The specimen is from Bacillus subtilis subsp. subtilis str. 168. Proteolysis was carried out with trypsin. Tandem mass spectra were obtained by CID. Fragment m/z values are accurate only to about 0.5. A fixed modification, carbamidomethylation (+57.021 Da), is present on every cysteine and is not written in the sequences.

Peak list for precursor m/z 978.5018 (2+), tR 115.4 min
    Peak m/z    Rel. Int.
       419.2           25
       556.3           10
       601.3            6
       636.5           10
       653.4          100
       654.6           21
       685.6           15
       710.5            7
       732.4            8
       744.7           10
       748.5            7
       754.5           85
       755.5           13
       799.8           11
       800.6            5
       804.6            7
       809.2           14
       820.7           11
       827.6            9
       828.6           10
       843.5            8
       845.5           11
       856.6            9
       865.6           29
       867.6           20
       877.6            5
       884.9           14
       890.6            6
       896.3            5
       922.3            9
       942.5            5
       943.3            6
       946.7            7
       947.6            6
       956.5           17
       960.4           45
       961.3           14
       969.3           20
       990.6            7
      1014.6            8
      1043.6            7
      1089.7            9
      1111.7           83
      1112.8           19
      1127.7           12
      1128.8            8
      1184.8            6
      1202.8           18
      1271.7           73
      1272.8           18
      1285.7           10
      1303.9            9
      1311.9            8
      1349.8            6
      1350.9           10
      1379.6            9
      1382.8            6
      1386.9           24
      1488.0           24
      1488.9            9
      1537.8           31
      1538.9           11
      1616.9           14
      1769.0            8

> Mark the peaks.
y3 = 419.2, y4 = 556.3, y5 = 653.4, y6 = 754.5, y7 = 867.6, y8 = 1014.6, y9 = 1111.7, y10 = 1271.7, y11 = 1386.9, y12 = 1488.0, y12 2+ = 744.7, y13 = 1616.9, y14 2+ = 865.6, y15 2+ = 922.3, b6 = 685.6, b7 = 845.5, b8 = 942.5, b9 = 1089.7, b10 = 1202.8, b11 = 1303.9, b13 = 1537.8, y14-H2O 2+ = 856.6, b7-H2O = 827.6, b10-H2O = 1184.8, b11-H2O = 1285.7, b12-H2O = 1382.8, y10 2+ or y5-NH3 = 636.5, y13 2+ or b14-H2O 2+ = 809.2, y5 iso1 = 654.6, y6 iso1 = 755.5, y9 iso1 = 1112.8, y10 iso1 = 1272.8, y12 iso1 = 1488.9, b13 iso1 = 1538.9

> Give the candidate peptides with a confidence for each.
LLIETDCPFLTPHPFR
Confidence: 99%

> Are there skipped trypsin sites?
Count: 0.

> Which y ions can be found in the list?
y3, y4, y5, y6, y7, y8, y9, y10, y11, y12, y13, y14 and y15.

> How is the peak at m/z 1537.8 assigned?
It is b13 at m/z 1537.8: the first 13 residues (LLIETDCPFLTPH), charge 1+.